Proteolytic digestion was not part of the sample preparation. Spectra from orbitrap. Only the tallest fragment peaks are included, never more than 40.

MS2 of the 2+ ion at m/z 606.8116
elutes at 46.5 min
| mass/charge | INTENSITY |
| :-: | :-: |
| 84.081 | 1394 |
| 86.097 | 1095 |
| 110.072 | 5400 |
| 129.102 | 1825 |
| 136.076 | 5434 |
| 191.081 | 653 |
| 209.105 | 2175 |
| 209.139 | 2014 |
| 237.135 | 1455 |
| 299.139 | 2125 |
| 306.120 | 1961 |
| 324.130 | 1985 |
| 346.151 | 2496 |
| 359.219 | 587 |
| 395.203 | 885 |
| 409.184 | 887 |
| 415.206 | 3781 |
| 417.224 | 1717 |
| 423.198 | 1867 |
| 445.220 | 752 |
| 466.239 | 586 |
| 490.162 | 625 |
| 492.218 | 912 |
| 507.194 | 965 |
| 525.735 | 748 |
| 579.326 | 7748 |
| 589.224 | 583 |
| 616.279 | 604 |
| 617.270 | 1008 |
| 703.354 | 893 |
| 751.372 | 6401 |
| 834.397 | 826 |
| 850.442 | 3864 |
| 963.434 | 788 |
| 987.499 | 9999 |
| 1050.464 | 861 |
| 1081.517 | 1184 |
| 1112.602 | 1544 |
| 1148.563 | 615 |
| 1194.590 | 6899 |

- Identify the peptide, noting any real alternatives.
  QPHVGDYRQL, probability 0.99

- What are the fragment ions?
  y8	987.499
y4	579.326
y6	751.372
imm. Y	136.076
imm. H	110.072
y7	850.442
b3-NH3	346.151
int. HV-CO	209.139
int. HV	237.135
b9	1081.517
imm. L/I	86.097
b6-NH3	617.270
int. GDYR	492.218
int. HVGD	409.184
b4-NH3	445.220
b6-H2O	616.279

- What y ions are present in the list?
  y4, y6, y7 and y8.